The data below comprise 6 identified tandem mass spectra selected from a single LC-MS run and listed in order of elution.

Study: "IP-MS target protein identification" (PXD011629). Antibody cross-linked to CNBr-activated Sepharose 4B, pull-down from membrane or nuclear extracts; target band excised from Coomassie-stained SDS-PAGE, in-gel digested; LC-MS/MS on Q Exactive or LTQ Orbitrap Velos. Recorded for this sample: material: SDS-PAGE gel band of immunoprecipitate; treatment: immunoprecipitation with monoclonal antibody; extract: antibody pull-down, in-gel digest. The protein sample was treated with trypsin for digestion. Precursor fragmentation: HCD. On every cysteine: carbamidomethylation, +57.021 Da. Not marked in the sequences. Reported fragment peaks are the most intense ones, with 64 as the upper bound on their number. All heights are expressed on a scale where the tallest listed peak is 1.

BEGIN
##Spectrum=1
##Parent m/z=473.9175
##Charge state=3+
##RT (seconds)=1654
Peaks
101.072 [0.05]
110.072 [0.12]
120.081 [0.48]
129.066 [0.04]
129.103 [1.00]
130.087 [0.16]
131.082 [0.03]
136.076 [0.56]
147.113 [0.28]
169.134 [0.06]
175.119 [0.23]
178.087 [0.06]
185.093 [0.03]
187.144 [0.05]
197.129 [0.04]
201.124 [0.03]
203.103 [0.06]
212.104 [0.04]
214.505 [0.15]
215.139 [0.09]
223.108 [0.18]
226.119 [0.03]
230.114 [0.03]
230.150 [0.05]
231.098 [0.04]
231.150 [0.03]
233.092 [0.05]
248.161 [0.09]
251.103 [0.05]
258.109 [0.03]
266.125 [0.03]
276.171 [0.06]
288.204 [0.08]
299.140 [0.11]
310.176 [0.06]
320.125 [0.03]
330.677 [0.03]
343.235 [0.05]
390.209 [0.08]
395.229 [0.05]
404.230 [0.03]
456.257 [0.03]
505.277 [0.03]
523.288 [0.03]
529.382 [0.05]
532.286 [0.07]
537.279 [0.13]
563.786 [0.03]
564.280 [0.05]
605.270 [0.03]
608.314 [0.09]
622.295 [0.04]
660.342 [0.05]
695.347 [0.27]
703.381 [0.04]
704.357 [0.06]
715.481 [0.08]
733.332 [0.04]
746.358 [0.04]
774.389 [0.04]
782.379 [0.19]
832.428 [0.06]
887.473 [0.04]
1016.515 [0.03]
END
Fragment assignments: 147.11 y_1 | 248.16 y_2 | 395.23 y_3 | 523.29 y_4 | 660.34 y_5 | 330.68 y_5^2 | 774.39 y_6 | 887.47 y_7 | 1016.52 y_8 | 276.17 b_2 | 404.23 b_3 | 129.10 y_1-18 | 130.09 y_1-17 | 230.15 y_2-18 | 505.28 y_4-18 | 563.79 y_9-18^2 | 564.28 y_9-17^2 | 101.07 Q immonium | 110.07 H immonium | 120.08 F immonium
Potential peptides:
  FKQELNHQFTK, 99%
Another precursor seems to contribute: YSSAFTNR, 2+, precursor 473.23. Ions: 175.12 y_1 | 251.10 b_2 | 390.21 y_3 | 537.28 y_4 | 608.31 y_5 | 695.35 y_6 | 782.38 y_7

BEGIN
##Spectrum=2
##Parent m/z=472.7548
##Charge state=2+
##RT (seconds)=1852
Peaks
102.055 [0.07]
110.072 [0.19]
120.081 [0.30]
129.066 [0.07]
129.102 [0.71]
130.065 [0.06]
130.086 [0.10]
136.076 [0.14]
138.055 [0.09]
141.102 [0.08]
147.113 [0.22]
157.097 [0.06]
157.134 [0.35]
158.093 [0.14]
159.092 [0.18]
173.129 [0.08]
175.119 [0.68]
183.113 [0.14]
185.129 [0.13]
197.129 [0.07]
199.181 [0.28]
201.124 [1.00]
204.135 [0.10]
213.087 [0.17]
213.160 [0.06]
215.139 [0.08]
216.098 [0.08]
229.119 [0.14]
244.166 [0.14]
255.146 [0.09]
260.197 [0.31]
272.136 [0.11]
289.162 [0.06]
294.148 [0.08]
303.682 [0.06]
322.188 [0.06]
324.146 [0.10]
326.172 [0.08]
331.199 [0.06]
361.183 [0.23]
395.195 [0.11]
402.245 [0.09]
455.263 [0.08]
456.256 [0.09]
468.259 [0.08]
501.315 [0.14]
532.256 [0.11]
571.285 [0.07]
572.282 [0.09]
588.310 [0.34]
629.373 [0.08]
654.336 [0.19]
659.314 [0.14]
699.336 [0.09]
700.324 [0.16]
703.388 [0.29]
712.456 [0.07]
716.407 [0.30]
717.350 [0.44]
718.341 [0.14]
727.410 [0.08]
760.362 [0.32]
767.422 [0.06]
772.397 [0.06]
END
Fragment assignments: 147.11 y_1 | 294.15 y_2 | 395.20 y_3 | 532.26 y_4 | 718.34 y_5 | 129.10 y_1-18 | 130.09 y_1-17 | 331.20 y_3-64 | 468.26 y_4-64 | 654.34 y_5-64 | 700.32 y_5-18 | 767.42 y_6-64 | 199.18 a_2 | 110.07 H immonium | 159.09 W immonium
Potential peptides:
  ILWHTM[+15.9949]K, 90%

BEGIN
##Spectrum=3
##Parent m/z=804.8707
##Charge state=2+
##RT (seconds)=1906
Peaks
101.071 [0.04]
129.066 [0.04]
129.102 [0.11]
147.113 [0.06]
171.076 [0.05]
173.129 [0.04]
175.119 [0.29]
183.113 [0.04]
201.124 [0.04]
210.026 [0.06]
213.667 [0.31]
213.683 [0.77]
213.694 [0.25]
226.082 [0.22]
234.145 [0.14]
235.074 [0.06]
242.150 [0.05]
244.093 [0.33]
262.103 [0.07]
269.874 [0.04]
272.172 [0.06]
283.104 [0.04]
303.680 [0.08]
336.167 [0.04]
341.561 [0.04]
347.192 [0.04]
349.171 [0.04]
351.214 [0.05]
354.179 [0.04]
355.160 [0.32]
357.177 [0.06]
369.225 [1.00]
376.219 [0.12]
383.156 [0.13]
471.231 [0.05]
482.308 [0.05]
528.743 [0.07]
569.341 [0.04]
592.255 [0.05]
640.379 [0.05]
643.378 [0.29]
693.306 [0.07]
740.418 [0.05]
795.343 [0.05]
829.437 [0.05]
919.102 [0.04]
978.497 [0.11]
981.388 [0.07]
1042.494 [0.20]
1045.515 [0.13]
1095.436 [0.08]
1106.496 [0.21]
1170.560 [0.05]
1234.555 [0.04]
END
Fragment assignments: 175.12 y_1 | 272.17 y_2 | 369.23 y_3 | 482.31 y_4 | 569.34 y_5 | 640.38 y_6 | 1106.50 y_10 | 1234.56 y_11 | 262.10 b_3 | 351.21 y_3-18 | 1042.49 y_10-64 | 1170.56 y_11-64 | 244.09 b_3-18 | 357.18 b_4-18 | 101.07 Q immonium
Potential peptides:
  SSSLQGM[+15.9949]DM[+15.9949]ASLPPR, 99%

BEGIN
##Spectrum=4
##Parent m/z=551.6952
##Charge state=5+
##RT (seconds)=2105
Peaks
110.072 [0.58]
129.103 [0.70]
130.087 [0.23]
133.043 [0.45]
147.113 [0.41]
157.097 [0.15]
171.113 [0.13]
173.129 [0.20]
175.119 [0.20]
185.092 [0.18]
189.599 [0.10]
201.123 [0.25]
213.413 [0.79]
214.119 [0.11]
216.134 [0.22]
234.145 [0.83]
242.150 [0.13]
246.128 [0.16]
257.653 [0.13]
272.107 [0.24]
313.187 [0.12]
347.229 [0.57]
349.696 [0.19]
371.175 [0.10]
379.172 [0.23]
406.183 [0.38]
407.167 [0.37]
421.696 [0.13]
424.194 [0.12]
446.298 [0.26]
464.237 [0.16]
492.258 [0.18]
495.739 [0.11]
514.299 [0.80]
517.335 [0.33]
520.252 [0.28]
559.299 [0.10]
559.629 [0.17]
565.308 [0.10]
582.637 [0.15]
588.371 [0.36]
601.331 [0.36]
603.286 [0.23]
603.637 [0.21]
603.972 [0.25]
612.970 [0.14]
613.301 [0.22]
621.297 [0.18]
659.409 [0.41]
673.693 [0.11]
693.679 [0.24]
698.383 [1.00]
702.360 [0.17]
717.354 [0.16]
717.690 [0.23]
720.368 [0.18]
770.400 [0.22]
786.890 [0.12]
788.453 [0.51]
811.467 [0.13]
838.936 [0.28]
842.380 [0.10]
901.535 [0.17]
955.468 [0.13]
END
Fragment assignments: 147.11 y_1 | 234.15 y_2 | 347.23 y_3 | 446.30 y_4 | 517.34 y_5 | 588.37 y_6 | 659.41 y_7 | 788.45 y_8 | 901.54 y_9 | 424.19 b_4 | 129.10 y_1-18 | 130.09 y_1-17 | 216.13 y_2-18 | 406.18 b_4-18 | 407.17 b_4-17 | 520.25 b_5-17 | 621.30 b_6-17 | 720.37 b_7-17 | 838.94 b_16-17^2 | 157.10 int(VG) | 171.11 int(AV) | 173.13 int(TV-28) | 201.12 int(TV) | 214.12 int(AAA) | 242.15 int(AAV) | 313.19 int(AAAV) | 110.07 H immonium | 133.04 C(cam) immonium
Potential peptides:
  QGTHITVVSHSRPVGHCLEAAAVLSK, 90%

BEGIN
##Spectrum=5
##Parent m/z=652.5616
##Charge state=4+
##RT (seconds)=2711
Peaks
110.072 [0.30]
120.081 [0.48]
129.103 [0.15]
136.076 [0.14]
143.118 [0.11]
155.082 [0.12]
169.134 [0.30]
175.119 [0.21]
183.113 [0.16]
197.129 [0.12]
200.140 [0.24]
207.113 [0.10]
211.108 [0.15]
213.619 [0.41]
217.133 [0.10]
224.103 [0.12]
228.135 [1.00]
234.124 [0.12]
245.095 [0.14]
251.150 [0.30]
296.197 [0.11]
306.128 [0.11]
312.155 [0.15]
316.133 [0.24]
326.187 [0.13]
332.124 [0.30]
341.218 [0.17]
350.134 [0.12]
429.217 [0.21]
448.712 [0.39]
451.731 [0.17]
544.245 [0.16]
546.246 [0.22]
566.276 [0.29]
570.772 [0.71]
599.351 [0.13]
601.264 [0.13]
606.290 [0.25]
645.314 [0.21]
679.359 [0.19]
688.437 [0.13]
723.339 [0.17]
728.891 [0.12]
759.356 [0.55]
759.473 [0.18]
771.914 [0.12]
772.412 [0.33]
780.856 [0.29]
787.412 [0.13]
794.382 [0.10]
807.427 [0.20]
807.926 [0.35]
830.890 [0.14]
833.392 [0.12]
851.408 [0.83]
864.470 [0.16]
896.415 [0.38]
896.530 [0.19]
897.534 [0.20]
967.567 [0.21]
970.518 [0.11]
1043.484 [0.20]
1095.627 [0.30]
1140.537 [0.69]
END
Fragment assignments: 175.12 y_1 | 546.25 y_4 | 645.31 y_5 | 759.36 y_6 | 896.42 y_7 | 448.71 y_7^2 | 1043.48 y_8 | 1140.54 y_9 | 570.77 y_9^2 | 606.29 y_10^2 | 723.34 y_12^2 | 780.86 y_13^2 | 251.15 b_2 | 566.28 b_5 | 679.36 b_6 | 794.38 b_7 | 851.41 b_8 | 787.41 b_8-64 | 833.39 b_8-18 | 155.08 int(GP) | 169.13 int(PV-28) | 197.13 int(PV) | 245.10 int(PM[+15.9949]) | 312.16 int(PVD) | 316.13 int(PM[+15.9949]A) | 332.12 int(DSF-18) | 350.13 int(DSF) | 429.22 int(PM[+15.9949]AI) | 544.25 int(PM[+15.9949]AID) | 601.26 int(PM[+15.9949]AIDG) | 110.07 H immonium | 120.08 F immonium
Potential peptides:
  LHPM[+15.9949]AIDGPVDSFAPFHNVNCPR, 99%
Another precursor seems to contribute: INIASCSLGAAHASVILTR, 3+, precursor 652.02. Ions: 228.14 b_2 | 341.22 b_3 | 688.44 y_6 | 759.47 y_7 | 896.53 y_8 | 967.57 y_9 | 1095.63 y_11

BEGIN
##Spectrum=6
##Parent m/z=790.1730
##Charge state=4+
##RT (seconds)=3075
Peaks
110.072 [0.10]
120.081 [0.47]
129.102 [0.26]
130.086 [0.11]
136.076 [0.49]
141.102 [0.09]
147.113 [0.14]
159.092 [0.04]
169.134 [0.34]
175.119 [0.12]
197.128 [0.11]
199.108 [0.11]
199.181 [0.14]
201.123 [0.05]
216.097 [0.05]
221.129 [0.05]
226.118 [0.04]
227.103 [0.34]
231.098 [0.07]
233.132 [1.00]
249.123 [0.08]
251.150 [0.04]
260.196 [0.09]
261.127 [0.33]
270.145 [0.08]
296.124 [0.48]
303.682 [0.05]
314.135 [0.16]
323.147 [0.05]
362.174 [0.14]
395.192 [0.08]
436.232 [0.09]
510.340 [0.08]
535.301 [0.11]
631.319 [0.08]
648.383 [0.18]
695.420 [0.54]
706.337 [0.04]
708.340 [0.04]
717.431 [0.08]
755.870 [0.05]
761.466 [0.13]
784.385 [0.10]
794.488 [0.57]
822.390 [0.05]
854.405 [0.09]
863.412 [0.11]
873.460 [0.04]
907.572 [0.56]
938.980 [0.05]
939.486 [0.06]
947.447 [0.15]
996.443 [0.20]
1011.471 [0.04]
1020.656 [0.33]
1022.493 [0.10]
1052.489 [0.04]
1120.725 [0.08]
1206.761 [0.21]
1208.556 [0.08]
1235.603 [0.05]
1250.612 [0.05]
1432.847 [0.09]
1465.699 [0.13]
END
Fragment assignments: 147.11 y_1 | 260.20 y_2 | 510.34 y_4 | 695.42 y_6 | 794.49 y_7 | 907.57 y_8 | 1020.66 y_9 | 1206.76 y_11 | 1432.85 y_13 | 261.13 b_2 | 362.17 b_3 | 706.34 b_13^2 | 755.87 b_14^2 | 863.41 b_16^2 | 129.10 y_1-18 | 130.09 y_1-17 | 197.13 b_2-64 | 854.41 b_16-18^2 | 1011.47 b_19-17^2 | 233.13 a_2 | 199.11 int(PE-28) | 201.12 int(SI) | 216.10 int(TN) | 227.10 int(PE) | 231.10 int(TE) | 251.15 int(HI) | 296.12 int(PES-18) | 314.14 int(PES) | 323.15 int(GQH) | 436.23 int(GQHI) | 110.07 H immonium
Potential peptides:
  M[+15.9949]ITEGGVSINHQQVTNPESVLIVGQHILK, 90%
Another precursor seems to contribute: KPGADLSDYFNYGFNEDTWK, 3+, precursor 789.69. Ions: 784.39 b_8 | 947.45 b_9 | 996.44 y_8 | 1208.56 b_11